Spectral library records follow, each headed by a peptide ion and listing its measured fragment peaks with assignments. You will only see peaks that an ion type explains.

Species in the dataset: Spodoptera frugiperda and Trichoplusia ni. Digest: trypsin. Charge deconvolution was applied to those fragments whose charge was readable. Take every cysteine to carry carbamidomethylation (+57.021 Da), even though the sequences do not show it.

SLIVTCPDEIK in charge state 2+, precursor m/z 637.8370
129.10 5 y1-H2O
147.11 3 y1
173.13 47 a2
185.16 19 int(IV-CO)
199.18 4 int(LI-CO)
201.12 64 b2
213.16 6 int(IV)
227.17 3 int(LI)
314.21 33 b3
342.13 14 int(PDE)
455.22 6 int(PDEI)
601.32 45 y5
761.35 26 y6
862.40 100 y7
961.47 92 y8
1074.55 40 y9
ID confidence: 99%

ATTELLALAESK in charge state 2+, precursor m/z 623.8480
129.10 4 y1-H2O
145.10 17 a2
147.11 5 y1
155.08 7 b2-H2O
173.09 17 b2
185.09 7 int(TT-H2O)
185.13 6 int(LA)
199.18 2 int(LL-CO)
201.09 3 int(AE)
203.10 15 int(TT)
213.09 8 int(TE-H2O)
216.13 5 y2-H2O
227.18 3 int(LL)
231.10 28 int(TE)
234.15 29 y2
243.13 3 int(EL)
256.13 23 b3-H2O
256.17 4 int(ALA)
298.21 7 int(LLA)
314.14 4 int(TTE-H2O)
332.15 4 int(TTE)
356.22 4 int(ELL)
363.19 15 y3
375.19 3 a4
403.18 12 b4
434.22 39 y4
445.23 4 int(TTEL)
457.27 3 int(TELL)
488.27 5 a5
498.26 7 b5-H2O
516.27 7 b5
547.31 37 y5
600.34 3 y6-H2O
618.35 91 y6
629.35 3 b6
713.42 3 y7-H2O
731.43 100 y7
844.51 82 y8
955.55 6 y9-H2O
973.56 44 y9
1056.60 26 y10-H2O
1074.61 49 y10
ID confidence: 99%